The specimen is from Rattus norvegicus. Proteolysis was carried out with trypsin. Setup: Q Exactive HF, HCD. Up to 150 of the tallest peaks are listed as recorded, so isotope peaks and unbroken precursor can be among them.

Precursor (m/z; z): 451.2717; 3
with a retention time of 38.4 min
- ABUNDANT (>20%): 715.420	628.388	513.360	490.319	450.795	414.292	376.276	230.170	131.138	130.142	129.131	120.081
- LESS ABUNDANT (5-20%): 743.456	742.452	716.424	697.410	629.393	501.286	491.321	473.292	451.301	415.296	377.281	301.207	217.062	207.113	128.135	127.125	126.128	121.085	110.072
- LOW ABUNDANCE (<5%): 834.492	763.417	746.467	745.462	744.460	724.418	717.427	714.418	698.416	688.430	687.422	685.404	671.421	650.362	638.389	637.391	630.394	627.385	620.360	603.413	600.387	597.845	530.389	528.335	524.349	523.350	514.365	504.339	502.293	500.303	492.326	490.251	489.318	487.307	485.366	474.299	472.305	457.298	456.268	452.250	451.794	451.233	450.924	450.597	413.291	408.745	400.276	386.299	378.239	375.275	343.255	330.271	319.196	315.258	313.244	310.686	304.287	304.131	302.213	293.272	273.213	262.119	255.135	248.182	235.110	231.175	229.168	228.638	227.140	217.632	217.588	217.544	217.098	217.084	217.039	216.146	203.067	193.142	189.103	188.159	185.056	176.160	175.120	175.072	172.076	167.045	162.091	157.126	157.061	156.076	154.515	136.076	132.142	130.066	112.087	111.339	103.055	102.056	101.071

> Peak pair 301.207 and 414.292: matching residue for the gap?
Gap 113.085: leucine or isoleucine (L/I), residue mass 113.084.

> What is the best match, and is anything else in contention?
#1 [TMT6plex]-ALVDSFNK[TMT6plex] (high)

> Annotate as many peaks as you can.
120.08: imm(F)
121.09: imm(F) iso1
126.13: reporter
127.13: reporter
128.14: reporter
129.13: reporter
130.14: reporter
131.14: reporter
132.14: reporter iso1
175.07: DS-CO internal
185.06: DS-H2O internal
203.07: DS internal
207.11: SF-CO internal
217.10: SF-H2O internal
230.17: tag ion
231.18: tag ion iso1
235.11: SF internal
262.12: FN internal
273.21: a1
301.21: b1
302.21: b1 iso1
310.69: y3-NH3++
319.20: y3++
376.28: y1
377.28: y1 iso1
386.30: a2
414.29: b2
415.30: b2 iso1
472.31: y2-H2O
473.29: y2-NH3
474.30: y2-NH3 iso1
485.37: a3
490.32: y2
491.32: y2 iso1
492.33: y2 iso2
513.36: b3
514.37: b3 iso1
620.36: y3-NH3
628.39: b4
629.39: b4 iso1
630.39: b4 iso2
637.39: y3
638.39: y3 iso1
687.42: a5
688.43: a5 iso1
697.41: b5-H2O
698.42: b5-H2O iso1
715.42: b5
716.42: b5 iso1
717.43: b5 iso2
724.42: y4

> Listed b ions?
b1, b2, b3, b4 and b5.

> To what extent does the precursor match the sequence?
Computed m/z 451.2710, giving +1.5 ppm error.

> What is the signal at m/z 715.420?
The ion observed at m/z 715.420 is b5. It represents the first 5 residues (ALVDS), charge 1+.

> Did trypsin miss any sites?
No missed sites.